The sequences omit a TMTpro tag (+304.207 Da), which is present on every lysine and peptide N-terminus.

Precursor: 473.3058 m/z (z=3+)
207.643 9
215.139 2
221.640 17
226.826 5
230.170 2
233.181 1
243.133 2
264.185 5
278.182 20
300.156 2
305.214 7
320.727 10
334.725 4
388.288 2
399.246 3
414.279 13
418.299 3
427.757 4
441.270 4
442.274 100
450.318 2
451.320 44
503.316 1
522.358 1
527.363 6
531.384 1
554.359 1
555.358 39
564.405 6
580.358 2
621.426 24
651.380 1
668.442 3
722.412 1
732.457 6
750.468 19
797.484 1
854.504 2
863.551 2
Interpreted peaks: {"451.320": "y1", "564.405": "y2", "621.426": "y3", "750.468": "y4", "863.551": "y5", "442.274": "b1", "221.640": "b1²⁺", "555.358": "b2", "278.182": "b2²⁺", "668.442": "b3", "334.725": "b3²⁺", "797.484": "b4", "399.246": "b4²⁺", "854.504": "b5", "427.757": "b5²⁺", "732.457": "y4-H2O", "414.279": "a1", "527.363": "a2", "215.139": "int LE-CO", "243.133": "int LE", "300.156": "int LEG", "305.214": "whole tag"}
Candidates:
  HILEGLK | likely, 75%
  HLIEGIK | long shot, 20%
The sequence fits with Ile and with Leu.

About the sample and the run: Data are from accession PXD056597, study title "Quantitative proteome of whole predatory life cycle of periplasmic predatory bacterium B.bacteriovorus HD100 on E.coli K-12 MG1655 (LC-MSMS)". Species sampled: Bdellovibrio bacteriovorus HD100. Recorded for this sample: strain: HD100 and K-12 MG1655; material: cell pellet; genotype: wild type; medium: Ca/HEPES buffer. Proteolysis: trypsin. Spectra were acquired on Orbitrap Fusion Lumos.